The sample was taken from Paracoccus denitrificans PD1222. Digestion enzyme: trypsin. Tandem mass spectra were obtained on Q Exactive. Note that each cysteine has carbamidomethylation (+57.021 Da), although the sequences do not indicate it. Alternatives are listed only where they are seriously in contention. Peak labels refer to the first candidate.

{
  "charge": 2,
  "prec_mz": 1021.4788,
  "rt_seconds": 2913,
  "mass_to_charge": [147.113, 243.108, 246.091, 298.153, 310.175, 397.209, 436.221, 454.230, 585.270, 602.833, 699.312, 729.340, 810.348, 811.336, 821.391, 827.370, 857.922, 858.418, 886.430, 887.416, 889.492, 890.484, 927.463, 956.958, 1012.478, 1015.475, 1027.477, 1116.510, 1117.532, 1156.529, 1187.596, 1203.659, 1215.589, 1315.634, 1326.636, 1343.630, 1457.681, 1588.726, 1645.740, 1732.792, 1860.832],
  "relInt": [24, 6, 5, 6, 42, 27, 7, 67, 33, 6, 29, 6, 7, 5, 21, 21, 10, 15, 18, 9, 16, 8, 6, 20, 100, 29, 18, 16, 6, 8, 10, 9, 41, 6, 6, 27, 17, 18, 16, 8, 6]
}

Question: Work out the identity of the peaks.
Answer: 147.113 [y1 +K], 310.175 [y2 +Y], 397.209 [y3 +S], 454.230 [y4 +G], 585.270 [y5 +M], 699.312 [y6 +N], 827.370 [y7 +Q], 1027.477 [y9 +TV], 1156.529 [y10 +E], 821.391 [y14++], 956.958 [y17++ +GVD], 886.430 [b8], 1015.475 [b9 +E], 1116.510 [b10 +T], 1215.589 [b11 +V], 1343.630 [b12 +Q], 1457.681 [b13 +N], 729.340 [b13++], 1588.726 [b14 +M], 1645.740 [b15 +G], 1732.792 [b16 +S], 436.221 [y4-H2O], 810.348 [y7-NH3], 1326.636 [b12-NH3], 1187.596 [a11], 1012.478 [prec-H2O++], 243.108 [int(QN)], 246.091 [int(NM)]

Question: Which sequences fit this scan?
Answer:
1. EGVDRETVETVQNMGSYK, 99%